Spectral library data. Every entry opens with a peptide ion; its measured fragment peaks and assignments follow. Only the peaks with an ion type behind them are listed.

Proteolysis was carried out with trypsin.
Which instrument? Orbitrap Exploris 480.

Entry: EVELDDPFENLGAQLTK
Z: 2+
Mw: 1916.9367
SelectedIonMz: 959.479
mzs: [1217.6437, 201.1216, 229.1167, 120.0797, 340.1505, 617.3564, 358.1578, 844.4839, 211.1064, 1447.6970, 129.1015, 1332.6575, 248.1583, 973.5243, 1120.5895, 361.2411, 374.1659, 215.1367, 730.4394]
intensities: [1000, 646, 561, 484, 471, 454, 431, 418, 361, 284, 281, 268, 213, 196, 182, 173, 144, 114, 101]
assignment: ["y11", "a2", "b2", "imm(F)", "b3-H2O", "y6", "b3", "y8", "b2-H2O", "y13", "y1-H2O", "y12", "y2", "y9", "y10", "y3", "internal PFE", "internal LT", "y7"]
Confidence: 0.99

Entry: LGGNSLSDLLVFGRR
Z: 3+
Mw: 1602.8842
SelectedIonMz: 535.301
mzs: [120.0802, 746.4056, 745.9041, 175.1182, 430.7778, 532.3079, 143.1171, 717.4037, 531.8018, 171.1121, 631.8593, 588.3454, 228.1336, 1045.5769, 737.3901, 688.8729]
intensities: [1000, 756, 719, 525, 246, 215, 208, 191, 187, 184, 166, 136, 113, 107, 97, 96]
assignment: ["imm(F)", "y14²⁺ iso1", "y14²⁺", "y1", "y7²⁺", "y9²⁺ iso1", "a2", "y13²⁺", "y9²⁺", "b2", "y11²⁺", "y10²⁺", "b3", "y9-NH3", "y14-NH3²⁺", "y12²⁺"]
Confidence: 0.99

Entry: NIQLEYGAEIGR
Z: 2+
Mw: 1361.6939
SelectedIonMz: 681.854
mzs: [200.1398, 136.0757, 175.1189, 765.3874, 1135.5896, 894.4155, 1007.5106, 356.1950, 228.1344, 602.3228, 559.2905]
intensities: [1000, 959, 804, 701, 651, 640, 595, 388, 358, 316, 205]
assignment: ["a2", "imm(Y)", "y1", "y7", "y10", "y8", "y9", "b3", "b2", "y6", "y10-H2O²⁺"]
Confidence: 0.85
Also possible: NLQLEYGAEIGR (prob. 0.15)

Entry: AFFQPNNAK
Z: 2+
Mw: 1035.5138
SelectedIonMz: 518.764
mzs: [120.0803, 543.2862, 191.1171, 219.1119, 654.3195, 276.1323, 129.1016, 818.4121, 397.1823, 326.1444, 526.2605, 147.1123, 332.1914, 446.2318, 212.1019, 218.1491, 130.0861, 671.3469, 366.1778]
intensities: [1000, 650, 488, 242, 155, 137, 134, 115, 83, 73, 71, 60, 54, 44, 42, 38, 33, 33, 29]
assignment: ["imm(F)", "y5", "a2", "b2", "y6-NH3", "internal FQ", "y1-H2O", "y7", "internal PNNA", "internal PNN", "y5-NH3", "y1", "y3", "y4", "internal PN", "y2", "y1-NH3", "y6", "b3"]
Confidence: 0.99

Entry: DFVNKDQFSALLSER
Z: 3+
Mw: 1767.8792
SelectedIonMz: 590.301
mzs: [120.0801, 235.1061, 175.1181, 775.4325, 263.1011, 504.2756, 391.1916, 617.3538, 688.3916, 157.1322, 201.1220, 185.1273, 173.1282, 922.5027, 1165.5834, 647.3438]
intensities: [1000, 578, 386, 243, 233, 200, 188, 177, 168, 137, 135, 93, 78, 77, 72, 66]
assignment: ["imm(F)", "a2", "y1", "y7", "b2", "y4", "y3", "y5", "y6", "internal AL-CO", "internal LS", "internal AL", "internal LS-CO", "y8", "y10", "y11²⁺"]
Confidence: 0.99

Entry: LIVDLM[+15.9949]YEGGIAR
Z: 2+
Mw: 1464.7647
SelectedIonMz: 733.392
mzs: [199.1787, 175.1182, 136.0746, 227.1751, 765.3889, 1025.5117, 1175.5980, 912.4301, 1140.5288, 961.5060, 848.4272, 602.3182, 242.1488, 1239.6251]
intensities: [1000, 786, 782, 462, 461, 367, 360, 268, 254, 209, 198, 194, 185, 172]
assignment: ["a2", "y1", "imm(Y)", "b2", "y7", "y9", "y11-CH4SO", "y8", "y10", "y9-CH4SO", "y8-CH4SO", "y6", "internal GIA", "y11"]
Confidence: 0.98